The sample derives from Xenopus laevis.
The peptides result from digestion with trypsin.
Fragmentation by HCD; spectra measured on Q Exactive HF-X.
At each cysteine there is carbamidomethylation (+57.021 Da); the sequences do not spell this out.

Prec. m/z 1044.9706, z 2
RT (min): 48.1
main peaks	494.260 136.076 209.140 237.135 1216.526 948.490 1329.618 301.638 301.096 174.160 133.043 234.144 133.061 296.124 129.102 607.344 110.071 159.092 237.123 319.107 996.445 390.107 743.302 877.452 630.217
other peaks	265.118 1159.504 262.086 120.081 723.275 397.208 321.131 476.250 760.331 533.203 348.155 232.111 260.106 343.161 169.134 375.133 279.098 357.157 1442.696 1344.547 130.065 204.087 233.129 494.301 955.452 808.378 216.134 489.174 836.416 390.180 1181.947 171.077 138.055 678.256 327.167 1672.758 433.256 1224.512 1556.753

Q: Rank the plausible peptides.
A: GTCVDNILGYCNDLPYSK
Estimated confidence: 99%
Other possibilities: none close

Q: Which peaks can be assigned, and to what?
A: 129.102 [y1-H2O] | 133.043 [immonium C(cam)] | 136.076 [immonium Y] | 216.134 [y2-H2O] | 232.111 [CV-CO internal] | 234.144 [y2] | 260.106 [CV internal] | 262.086 [TC internal] | 301.096 [b3-H2O] | 319.107 [b3] | 343.161 [DNI internal] | 348.155 [PYS internal] | 375.133 [CVD internal] | 390.107 [CND internal] | 397.208 [y3] | 476.250 [y4-H2O] | 489.174 [CVDN internal] | 494.260 [y4] | 533.203 [b5] | 607.344 [y5] | 630.217 [b6-NH3] | 743.302 [b7-NH3] | 760.331 [b7] | 836.416 [y7] | 996.445 [y8] | 1159.504 [y9] | 1216.526 [y10] | 1329.618 [y11] | 1442.696 [y12] | 1556.753 [y13]

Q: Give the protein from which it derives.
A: Carboxypeptidase Z (XELAEV_18005074mg, A0A974I2B3), residues 44 to 61; it is shared, with other genes numbering 2.